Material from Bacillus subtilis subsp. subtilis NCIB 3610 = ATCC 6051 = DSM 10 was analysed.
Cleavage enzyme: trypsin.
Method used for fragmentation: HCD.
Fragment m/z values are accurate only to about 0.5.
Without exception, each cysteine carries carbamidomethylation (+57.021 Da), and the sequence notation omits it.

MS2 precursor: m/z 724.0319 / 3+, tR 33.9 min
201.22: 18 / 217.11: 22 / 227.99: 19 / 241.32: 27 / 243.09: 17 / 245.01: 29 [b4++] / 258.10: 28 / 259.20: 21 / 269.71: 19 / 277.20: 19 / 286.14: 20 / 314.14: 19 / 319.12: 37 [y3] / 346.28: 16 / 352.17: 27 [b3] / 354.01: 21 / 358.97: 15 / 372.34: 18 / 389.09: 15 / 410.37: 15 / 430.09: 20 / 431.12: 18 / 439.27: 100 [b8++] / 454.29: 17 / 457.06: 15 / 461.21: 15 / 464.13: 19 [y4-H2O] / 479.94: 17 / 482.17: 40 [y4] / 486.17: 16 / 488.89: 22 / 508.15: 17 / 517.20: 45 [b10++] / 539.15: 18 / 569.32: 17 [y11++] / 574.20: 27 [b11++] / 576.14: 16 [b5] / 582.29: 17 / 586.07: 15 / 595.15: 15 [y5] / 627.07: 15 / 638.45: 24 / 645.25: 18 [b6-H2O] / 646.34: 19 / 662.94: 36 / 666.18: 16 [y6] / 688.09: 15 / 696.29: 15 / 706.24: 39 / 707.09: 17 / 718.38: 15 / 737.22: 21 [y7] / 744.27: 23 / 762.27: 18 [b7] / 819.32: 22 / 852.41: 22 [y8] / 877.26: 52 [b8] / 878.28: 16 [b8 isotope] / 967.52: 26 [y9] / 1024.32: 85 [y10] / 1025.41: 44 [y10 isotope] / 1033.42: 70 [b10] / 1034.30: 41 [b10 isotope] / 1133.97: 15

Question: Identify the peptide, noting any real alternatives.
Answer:
#1 TIHHSSVDVGIGDDAALYTAK (secure, 99%)

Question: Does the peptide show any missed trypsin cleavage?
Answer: Missed cleavages: none.